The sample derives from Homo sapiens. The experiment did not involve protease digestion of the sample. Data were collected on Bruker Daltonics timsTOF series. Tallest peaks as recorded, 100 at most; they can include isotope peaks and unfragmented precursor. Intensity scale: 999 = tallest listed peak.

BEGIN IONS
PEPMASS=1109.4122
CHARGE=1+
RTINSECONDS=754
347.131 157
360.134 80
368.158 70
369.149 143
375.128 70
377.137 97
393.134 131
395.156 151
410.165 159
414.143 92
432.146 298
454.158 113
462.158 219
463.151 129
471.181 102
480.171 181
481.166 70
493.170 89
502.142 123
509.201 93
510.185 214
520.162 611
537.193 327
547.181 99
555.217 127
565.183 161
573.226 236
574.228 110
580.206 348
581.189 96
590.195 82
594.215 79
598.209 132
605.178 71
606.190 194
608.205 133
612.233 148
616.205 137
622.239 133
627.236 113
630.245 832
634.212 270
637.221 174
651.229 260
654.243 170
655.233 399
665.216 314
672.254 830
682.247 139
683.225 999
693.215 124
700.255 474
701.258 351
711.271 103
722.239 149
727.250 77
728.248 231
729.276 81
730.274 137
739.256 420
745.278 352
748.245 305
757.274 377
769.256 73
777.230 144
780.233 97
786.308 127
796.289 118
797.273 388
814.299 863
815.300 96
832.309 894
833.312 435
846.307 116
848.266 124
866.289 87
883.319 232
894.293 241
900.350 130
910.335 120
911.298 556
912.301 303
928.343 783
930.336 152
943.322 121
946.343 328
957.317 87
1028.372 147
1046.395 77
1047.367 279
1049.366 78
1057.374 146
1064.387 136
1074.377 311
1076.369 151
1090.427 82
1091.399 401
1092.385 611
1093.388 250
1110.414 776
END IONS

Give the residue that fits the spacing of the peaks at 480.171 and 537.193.
Difference 57.022, in line with glycine (G) (residue mass 57.021).

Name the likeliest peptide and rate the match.
YNSDGYGGNY (confident, 99%)

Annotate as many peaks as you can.
410.165	y4
573.226	y5
630.245	y6
745.278	y7
832.309	y8
946.343	y9
480.171	b4
537.193	b5
700.255	b6
757.274	b7
814.299	b8
928.343	b9
728.248	y7-NH3
520.162	b5-NH3
682.247	b6-H2O
683.225	b6-NH3
739.256	b7-H2O
796.289	b8-H2O
797.273	b8-NH3
910.335	b9-H2O
509.201	a5
672.254	a6
729.276	a7
786.308	a8
900.350	a9
1091.399	prec-H2O
1092.385	prec-NH3
393.134	int. DGYG
481.166	b4 M+1
574.228	y5 M+1
701.258	b6 M+1
815.300	b8 M+1
833.312	y8 M+1
1093.388	prec-NH3 M+1

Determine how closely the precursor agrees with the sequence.
Error in ppm: -4.4 (calculated m/z 1109.4170).

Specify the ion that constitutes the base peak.
m/z 683.225 is assigned as b6-NH3, that is, the first 6 residues (YNSDGY), charge 1+ after loss of ammonia.

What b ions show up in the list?
b4, b5, b6, b7, b8 and b9.

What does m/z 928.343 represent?
m/z 928.343 is b9: the first 9 residues (YNSDGYGGN), charge 1+.